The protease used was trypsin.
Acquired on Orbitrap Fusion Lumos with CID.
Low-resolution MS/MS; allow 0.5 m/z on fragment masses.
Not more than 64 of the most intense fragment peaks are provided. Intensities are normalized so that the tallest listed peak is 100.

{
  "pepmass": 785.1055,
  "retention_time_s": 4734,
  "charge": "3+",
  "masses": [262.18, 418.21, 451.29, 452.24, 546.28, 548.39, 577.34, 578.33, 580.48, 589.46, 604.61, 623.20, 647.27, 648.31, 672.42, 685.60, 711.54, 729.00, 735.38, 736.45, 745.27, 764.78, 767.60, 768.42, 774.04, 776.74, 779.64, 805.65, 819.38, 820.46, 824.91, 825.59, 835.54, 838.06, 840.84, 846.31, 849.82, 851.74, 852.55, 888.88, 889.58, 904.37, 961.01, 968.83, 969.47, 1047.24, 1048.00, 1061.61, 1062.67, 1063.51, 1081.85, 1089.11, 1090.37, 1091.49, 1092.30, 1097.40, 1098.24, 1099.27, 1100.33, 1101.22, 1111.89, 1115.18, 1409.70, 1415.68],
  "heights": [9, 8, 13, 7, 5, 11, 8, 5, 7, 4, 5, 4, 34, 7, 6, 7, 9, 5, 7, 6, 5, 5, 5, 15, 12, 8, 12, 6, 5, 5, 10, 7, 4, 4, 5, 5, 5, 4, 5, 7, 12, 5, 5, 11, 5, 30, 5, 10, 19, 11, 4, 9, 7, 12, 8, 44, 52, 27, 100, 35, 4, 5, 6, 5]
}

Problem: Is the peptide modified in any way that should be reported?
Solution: Yes, the peptide has a TMTpro tag on the N-terminus and a TMTpro tag on K5.

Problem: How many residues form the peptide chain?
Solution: Peptide length = 14 residues.

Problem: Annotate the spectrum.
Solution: 262.18 y2+; 418.21 b1+; 546.28 b2+; 577.34 y4+; 647.27 b6++; 711.54 b7++; 768.42 b8++; 819.38 y6+; 824.91 b9++; 840.84 y11++; 968.83 y13++; 1061.61 y8+; 1090.37 b13++

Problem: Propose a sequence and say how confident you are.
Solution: [TMTpro]-LQQAK[TMTpro]DEILEWESR, probability 99%

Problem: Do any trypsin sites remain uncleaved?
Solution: Cleavage was missed after K5, for a total of 1.

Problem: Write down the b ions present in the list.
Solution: b1, b2, b6, b7, b8, b9 and b13.

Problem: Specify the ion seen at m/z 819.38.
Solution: That peak, m/z 819.38, is y6+: the last 6 residues (LEWESR), charge 1+.